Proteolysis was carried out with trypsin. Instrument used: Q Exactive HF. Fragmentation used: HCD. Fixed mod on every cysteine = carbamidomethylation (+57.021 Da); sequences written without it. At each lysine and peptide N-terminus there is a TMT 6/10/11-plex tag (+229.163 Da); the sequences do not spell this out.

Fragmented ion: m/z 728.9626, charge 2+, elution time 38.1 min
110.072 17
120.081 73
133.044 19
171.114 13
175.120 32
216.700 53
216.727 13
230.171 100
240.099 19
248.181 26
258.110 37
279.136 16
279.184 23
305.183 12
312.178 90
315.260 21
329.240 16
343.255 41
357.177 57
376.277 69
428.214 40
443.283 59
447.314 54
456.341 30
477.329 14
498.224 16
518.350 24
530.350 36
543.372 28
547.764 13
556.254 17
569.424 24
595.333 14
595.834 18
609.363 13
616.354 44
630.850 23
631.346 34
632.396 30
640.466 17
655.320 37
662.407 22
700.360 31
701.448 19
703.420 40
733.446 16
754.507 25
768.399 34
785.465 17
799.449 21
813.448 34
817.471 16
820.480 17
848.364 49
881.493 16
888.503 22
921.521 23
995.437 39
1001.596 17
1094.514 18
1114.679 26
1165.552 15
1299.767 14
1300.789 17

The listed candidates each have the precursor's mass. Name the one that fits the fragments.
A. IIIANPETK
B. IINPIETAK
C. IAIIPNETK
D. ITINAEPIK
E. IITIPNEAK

Choose A, IIIANPETK.

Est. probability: 99%
Matched peaks: {"376.277": "y1", "477.329": "y2", "703.420": "y4", "817.471": "y5", "888.503": "y6", "1001.596": "y7", "1114.679": "y8", "343.255": "b1", "456.341": "b2", "569.424": "b3", "640.466": "b4", "754.507": "b5", "799.449": "y5-H2O", "315.260": "a1", "230.171": "cleaved tag"}